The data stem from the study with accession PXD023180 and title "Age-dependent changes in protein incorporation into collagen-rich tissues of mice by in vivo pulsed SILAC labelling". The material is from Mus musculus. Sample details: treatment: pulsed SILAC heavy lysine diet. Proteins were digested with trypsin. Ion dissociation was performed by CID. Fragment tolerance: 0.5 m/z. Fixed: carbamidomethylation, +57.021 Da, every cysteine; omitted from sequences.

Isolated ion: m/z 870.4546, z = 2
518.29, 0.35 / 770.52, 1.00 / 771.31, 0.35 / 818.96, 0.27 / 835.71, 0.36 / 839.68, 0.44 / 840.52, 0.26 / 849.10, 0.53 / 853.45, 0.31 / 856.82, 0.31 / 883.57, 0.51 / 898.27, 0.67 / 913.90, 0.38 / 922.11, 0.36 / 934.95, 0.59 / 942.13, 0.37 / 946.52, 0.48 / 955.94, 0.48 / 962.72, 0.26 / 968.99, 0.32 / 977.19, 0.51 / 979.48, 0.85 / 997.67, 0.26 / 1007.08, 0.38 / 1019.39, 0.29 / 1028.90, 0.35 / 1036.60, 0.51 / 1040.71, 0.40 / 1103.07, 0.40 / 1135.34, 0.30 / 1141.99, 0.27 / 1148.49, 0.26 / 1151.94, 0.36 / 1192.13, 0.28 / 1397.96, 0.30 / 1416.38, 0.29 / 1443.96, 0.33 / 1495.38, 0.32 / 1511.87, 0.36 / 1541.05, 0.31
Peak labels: none
Plausible peptides: unassigned